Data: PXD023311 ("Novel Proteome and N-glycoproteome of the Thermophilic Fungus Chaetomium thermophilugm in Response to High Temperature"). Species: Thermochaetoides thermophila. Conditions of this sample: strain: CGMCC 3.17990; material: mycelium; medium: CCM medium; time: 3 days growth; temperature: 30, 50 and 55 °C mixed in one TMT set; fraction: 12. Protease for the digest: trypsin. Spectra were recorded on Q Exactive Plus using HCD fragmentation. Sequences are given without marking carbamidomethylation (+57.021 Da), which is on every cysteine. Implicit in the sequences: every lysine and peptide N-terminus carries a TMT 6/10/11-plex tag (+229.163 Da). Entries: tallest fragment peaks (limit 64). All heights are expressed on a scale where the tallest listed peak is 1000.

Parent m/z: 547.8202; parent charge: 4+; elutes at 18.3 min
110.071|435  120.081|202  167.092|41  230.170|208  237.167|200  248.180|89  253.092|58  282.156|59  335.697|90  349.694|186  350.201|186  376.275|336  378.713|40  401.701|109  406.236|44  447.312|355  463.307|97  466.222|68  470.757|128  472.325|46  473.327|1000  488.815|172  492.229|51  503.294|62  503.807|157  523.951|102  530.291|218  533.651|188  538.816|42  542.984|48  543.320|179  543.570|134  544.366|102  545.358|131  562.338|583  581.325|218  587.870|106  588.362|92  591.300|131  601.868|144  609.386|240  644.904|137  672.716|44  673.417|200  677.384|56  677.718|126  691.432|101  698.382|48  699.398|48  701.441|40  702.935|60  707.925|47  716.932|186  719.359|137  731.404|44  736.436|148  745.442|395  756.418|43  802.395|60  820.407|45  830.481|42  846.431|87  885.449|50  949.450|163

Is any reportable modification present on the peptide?
Negative.

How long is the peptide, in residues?
Peptide length = 14 residues.

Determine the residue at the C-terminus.
The residue is lysine (K).

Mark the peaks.
376.275 y1+ +K, 447.312 y2+ +A, 562.338 y3+ +D, 699.398 y4+ +H, 350.201 y4++, 756.418 y5+ +G, 378.713 y5++, 488.815 b4++, 545.358 b5++ +I, 609.386 b6++ +Q, 644.904 b7++ +A, 673.417 b8++ +G, 716.932 b9++ +S, 745.442 b10++ +G, 542.984 b11+++ +H, 581.325 b12+++ +D, 707.925 b9-H2O++, 736.436 b10-H2O++, 543.320 prec-H2O++++, 543.570 prec-NH3++++, 253.092 internal HD, 110.071 Imm-H, 120.081 Imm-F, 230.170 whole tag

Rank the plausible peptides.
1) LKFEIQAGSGHDAK | 99%